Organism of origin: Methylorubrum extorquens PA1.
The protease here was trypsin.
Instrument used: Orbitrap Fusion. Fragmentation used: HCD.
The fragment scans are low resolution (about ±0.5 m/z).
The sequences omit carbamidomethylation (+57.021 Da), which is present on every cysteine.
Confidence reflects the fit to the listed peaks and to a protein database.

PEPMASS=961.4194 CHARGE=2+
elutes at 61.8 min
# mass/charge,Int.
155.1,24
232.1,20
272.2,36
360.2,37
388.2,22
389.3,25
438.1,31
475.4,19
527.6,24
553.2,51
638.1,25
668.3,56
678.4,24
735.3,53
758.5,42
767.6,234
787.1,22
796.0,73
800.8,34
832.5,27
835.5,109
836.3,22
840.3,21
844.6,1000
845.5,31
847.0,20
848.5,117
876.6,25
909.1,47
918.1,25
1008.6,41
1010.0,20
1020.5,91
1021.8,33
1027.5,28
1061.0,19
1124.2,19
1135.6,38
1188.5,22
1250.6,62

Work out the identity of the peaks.
* 232.1 = y(2) +GR
* 360.2 = y(3) +Q
* 678.4 = y(6) +GFN
* 735.3 = y(7) +G
* 848.5 = y(8) +L
* 1020.5 = y(10) +GD
* 1135.6 = y(11) +D
* 1250.6 = y(12) +D
* 767.6 = y(15)^2 +PGE
* 796.0 = y(16)^2 +G
* 844.6 = y(17)^2 +P
* 918.1 = y(18)^2 +F
* 389.3 = b(4)
* 758.5 = y(15)-H2O^2
* 835.5 = y(17)-H2O^2

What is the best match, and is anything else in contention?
{"SFPGPGEDDGDLGGFNQGR": "confident, 99%"}